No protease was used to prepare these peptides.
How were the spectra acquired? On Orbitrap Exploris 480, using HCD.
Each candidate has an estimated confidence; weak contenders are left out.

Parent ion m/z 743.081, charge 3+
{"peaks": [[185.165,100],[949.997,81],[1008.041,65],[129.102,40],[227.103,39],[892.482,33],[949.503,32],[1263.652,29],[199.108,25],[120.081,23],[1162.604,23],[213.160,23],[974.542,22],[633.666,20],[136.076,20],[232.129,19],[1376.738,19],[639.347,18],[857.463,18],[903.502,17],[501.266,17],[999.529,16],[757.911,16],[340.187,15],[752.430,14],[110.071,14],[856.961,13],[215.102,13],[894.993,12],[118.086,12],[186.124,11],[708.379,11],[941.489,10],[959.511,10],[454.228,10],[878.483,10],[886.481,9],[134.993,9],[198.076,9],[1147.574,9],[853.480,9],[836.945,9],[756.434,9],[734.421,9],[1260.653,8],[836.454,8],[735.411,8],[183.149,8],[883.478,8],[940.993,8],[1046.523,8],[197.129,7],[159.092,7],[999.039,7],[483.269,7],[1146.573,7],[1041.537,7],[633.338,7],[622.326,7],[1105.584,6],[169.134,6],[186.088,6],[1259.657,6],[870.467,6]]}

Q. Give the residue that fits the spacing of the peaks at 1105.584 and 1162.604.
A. Delta = 57.020; match: glycine (G) (residue mass 57.021).

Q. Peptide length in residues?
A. 21 amino acid residues.

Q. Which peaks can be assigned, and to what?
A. 118.086 (y1); 120.081 (immonium F); 169.134 (int. VP-CO); 185.165 (a2); 186.088 (int. AN); 186.124 (int. GK); 197.129 (int. VP); 199.108 (int. PT); 213.160 (b2); 215.102 (y2-NH3); 227.103 (int. PE); 232.129 (y2); 340.187 (int. IPE); 454.228 (int. PELN); 501.266 (y5); 639.347 (int. PELNGK); 756.434 (y7); 886.481 (y8-NH3); 894.993 (y17 2+); 903.502 (y8); 959.511 (y18 2+); 974.542 (y9); 999.039 (y19-H2O 2+); 999.529 (y19-NH3 2+); 1008.041 (y19 2+); 1105.584 (y10); 1162.604 (y11); 1263.652 (y12); 1376.738 (y13)

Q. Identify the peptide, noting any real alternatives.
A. VIPELNGKLTGMAFRVPTANV
Posterior probability: 0.99

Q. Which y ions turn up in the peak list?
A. y1, y2, y5, y7, y8, y9, y10, y11, y12, y13, y17, y18 and y19.

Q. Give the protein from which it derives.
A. Glyceraldehyde-3-phosphate dehydrogenase (GAPDH, P04406, Homo sapiens), residues 220 to 240.

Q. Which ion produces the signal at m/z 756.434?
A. The peak at m/z 756.434 is assigned to y7, which represents the last 7 residues (RVPTANV), charge 1+.

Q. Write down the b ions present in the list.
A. b2.